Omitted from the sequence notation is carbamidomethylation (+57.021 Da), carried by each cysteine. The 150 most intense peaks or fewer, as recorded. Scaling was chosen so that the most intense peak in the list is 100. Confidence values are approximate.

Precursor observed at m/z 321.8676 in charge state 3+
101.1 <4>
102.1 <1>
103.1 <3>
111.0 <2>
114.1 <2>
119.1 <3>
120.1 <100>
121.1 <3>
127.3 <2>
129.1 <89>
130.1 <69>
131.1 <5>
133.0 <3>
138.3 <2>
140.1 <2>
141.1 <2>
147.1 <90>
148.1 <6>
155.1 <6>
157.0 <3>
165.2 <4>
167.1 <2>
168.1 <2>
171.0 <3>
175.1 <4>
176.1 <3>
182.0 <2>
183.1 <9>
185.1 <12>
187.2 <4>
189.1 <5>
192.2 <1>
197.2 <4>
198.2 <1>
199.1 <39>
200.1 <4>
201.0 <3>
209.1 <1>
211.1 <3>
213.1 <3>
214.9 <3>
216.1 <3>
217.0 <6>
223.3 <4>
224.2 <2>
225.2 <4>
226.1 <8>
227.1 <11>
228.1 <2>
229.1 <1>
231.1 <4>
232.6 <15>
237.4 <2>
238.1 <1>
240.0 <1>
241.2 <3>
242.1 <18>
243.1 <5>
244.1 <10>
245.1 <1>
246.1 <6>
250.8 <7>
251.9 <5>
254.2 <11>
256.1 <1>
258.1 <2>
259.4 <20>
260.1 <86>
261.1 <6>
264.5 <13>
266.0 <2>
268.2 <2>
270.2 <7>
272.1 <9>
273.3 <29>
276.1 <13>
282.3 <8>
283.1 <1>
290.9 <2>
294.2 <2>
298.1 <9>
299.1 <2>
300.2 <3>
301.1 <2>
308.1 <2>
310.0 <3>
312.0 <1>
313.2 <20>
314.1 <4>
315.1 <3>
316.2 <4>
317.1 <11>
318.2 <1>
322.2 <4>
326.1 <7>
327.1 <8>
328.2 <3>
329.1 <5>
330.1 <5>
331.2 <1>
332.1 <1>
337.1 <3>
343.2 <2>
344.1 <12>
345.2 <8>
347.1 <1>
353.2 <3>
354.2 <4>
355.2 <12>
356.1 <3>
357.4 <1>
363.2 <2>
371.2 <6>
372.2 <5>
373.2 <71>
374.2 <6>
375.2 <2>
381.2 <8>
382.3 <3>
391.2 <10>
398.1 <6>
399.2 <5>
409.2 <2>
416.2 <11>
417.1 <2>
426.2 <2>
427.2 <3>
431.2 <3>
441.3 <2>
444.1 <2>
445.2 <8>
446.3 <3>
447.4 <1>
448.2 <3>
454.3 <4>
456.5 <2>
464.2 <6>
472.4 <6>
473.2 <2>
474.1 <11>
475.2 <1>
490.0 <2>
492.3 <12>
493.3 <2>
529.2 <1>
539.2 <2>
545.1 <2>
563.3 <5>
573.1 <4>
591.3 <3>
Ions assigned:
m/z 147.1: y1
m/z 260.1: y2
m/z 373.2: y3
m/z 472.4: y4
m/z 276.1: b2
m/z 391.2: b3
m/z 492.3: b4
m/z 591.3: b5
m/z 129.1: y1-H2O
m/z 242.1: y2-H2O
m/z 355.2: y3-H2O
m/z 120.1: imm F
m/z 356.1: y3-H2O isotope
m/z 473.2: y4 isotope
m/z 493.3: b4 isotope
Putative IDs:
1) FKDTVILK	confident
Mods: none
Formula: C46H78N10O12
Monoisotopic mass: 962.5801 Da
Precursor error: +0.9 ppm
Source protein: Titin (TTN, Q8WZ42)
Protein positions: 22394-22401
Protein's organism: Homo sapiens
Observed mass: 962.581 Da

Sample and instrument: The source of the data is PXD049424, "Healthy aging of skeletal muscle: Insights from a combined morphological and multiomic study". Source species: Homo sapiens. Peptides were produced with trypsin as the protease. Spectra were acquired by HCD fragmentation; the instrument was Orbitrap Fusion Lumos. Fragment tolerance: 0.5 m/z.